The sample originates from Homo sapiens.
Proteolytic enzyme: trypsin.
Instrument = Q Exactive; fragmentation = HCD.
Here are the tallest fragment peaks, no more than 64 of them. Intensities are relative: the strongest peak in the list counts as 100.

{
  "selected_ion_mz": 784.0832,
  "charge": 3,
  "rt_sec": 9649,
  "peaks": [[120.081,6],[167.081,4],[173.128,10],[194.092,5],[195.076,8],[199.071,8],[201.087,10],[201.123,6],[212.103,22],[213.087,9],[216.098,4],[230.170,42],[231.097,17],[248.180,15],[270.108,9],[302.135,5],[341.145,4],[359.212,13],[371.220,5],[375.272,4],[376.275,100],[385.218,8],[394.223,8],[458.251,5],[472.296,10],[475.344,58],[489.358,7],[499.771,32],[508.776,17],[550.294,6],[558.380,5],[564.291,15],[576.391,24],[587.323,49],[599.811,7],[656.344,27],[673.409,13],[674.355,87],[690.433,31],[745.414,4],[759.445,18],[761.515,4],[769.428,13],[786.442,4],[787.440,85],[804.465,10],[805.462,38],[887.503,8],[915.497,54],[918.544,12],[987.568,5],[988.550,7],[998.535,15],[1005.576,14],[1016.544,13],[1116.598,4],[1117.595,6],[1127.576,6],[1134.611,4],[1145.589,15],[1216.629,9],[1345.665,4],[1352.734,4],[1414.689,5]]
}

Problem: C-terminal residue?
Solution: Lysine, written K.

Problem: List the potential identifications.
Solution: [+229.1629]-ELDSLQTEAESLDNTVK[+229.1629]
Reliability: 0.99

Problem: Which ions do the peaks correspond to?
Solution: 173.13 (internal-SL-CO) | 201.09 (internal-EA) | 201.12 (internal-SL) | 213.09 (internal-TE-H2O) | 216.10 (internal-NT) | 230.17 (intact tag) | 231.10 (internal-TE) | 302.14 (internal-TEA) | 359.21 (b1+) | 376.28 (y1+) | 472.30 (b2+) | 475.34 (y2+) | 558.38 (y3-H2O+) | 576.39 (y3+) | 587.32 (b3+) | 656.34 (b4-H2O+) | 673.41 (y4-NH3+) | 674.36 (b4+) | 690.43 (y4+) | 759.45 (a5+) | 769.43 (b5-H2O+) | 787.44 (b5+) | 805.46 (y5+) | 887.50 (a6+) | 915.50 (b6+) | 918.54 (y6+) | 987.57 (y7-H2O+) | 988.55 (y7-NH3+) | 998.54 (b7-H2O+) | 1005.58 (y7+) | 1016.54 (b7+) | 1117.60 (y8-NH3+) | 1127.58 (b8-H2O+) | 1134.61 (y8+) | 1145.59 (b8+) | 1216.63 (b9+) | 1345.67 (b10+) | 1414.69 (b11-H2O+)

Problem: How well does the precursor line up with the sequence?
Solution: Taking 784.0845 as the calculated m/z, the error equals -1.7 ppm.